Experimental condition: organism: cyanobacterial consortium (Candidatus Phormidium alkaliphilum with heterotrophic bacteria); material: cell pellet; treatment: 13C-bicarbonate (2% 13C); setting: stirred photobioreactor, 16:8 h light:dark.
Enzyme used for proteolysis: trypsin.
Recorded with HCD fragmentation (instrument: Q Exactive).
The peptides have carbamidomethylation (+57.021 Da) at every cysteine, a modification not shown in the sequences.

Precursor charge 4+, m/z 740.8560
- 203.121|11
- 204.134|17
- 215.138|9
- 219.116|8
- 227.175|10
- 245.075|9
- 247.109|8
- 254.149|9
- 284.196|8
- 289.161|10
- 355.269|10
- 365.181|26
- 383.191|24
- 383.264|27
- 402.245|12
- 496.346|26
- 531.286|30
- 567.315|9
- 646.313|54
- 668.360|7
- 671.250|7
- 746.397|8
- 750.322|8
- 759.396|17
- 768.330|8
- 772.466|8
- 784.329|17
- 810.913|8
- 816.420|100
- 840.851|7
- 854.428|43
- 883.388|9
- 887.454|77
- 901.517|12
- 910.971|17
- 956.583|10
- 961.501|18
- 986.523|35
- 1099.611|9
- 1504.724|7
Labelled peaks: y2 (289.161), y3 (402.245), y4 (531.286), y5 (646.313), y6 (759.396), y7 (816.420), y8 (887.454), y9 (986.523), y10 (1099.611), b2 (247.109), b5 (671.250), b6 (784.329), a2 (219.116), int(DE) (245.075), int(LVA) (284.196)
Best hit: M(+15.99)VTYCLVAGGTGPMDEYLVAGIDEINR
Confidence: 90%
Other possibilities: none in contention
Mods: oxidation on M1 | Monoisotopic mass: 2959.3766 Da | Precursor error: +6.2 ppm | Intensity explained: 54% | Cleavages seen: 12 of 26 | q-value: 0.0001